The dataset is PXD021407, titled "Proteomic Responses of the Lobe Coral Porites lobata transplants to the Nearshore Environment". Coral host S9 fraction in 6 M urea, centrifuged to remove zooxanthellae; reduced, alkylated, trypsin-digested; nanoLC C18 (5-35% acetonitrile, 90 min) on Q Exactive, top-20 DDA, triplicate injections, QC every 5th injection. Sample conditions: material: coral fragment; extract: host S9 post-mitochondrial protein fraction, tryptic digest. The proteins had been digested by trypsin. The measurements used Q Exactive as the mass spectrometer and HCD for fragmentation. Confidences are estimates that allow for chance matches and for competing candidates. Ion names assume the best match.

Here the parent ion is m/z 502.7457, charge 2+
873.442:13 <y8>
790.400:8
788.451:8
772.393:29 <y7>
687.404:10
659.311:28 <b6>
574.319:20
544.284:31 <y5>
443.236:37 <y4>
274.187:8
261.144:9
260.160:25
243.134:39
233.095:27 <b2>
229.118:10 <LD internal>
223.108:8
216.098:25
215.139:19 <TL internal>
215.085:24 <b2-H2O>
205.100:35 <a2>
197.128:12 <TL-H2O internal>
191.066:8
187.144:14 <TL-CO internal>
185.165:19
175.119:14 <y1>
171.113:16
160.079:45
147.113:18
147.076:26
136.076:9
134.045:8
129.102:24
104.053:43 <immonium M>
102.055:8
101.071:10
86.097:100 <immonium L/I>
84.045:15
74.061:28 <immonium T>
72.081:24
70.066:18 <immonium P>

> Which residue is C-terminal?
R = arginine.

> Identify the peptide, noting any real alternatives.
MTLDTPGNR
Probability: 0.99

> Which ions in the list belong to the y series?
y1, y4, y5, y7 and y8.